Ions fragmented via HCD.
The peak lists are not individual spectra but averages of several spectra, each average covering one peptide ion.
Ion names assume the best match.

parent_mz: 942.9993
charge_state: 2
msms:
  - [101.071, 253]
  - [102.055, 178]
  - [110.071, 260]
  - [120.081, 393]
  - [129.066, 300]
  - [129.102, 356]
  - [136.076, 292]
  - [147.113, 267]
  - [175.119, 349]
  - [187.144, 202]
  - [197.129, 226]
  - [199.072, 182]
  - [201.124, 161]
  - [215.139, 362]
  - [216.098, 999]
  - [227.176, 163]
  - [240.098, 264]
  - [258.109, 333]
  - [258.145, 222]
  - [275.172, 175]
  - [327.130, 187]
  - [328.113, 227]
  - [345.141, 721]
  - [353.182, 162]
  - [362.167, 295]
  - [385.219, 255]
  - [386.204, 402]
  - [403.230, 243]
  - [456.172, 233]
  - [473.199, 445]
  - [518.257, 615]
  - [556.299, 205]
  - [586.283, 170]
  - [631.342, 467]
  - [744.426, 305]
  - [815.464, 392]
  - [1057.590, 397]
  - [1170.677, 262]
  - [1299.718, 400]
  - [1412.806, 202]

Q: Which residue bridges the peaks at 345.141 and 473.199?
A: Spacing 128.058 -> glutamine (Q), residue mass 128.059.

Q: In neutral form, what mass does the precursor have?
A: 1883.984 Da = 2 × (m/z − 1.00728).

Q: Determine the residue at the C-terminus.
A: K, lysine.

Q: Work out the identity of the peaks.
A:
101.071  imm. Q
102.055  imm. E
129.102  y(1)-H2O
147.113  y(1)
199.072  b(2)-NH3
216.098  b(2)
227.176  int LL
240.098  int EQ-H2O
258.109  int EQ
258.145  y(2)-NH3
275.172  y(2)
327.130  b(3)-H2O
328.113  b(3)-NH3
345.141  b(3)
385.219  y(3)-H2O
386.204  y(3)-NH3
403.230  y(3)
456.172  b(4)-NH3
473.199  b(4)
518.257  y(4)
586.283  b(5)
631.342  y(5)
744.426  y(6)
815.464  y(7)
1057.590  y(9)
1170.677  y(10)
1299.718  y(11)
1412.806  y(12)

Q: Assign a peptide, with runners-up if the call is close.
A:
- TNEQIELLEALLDQQK (confidence 99%)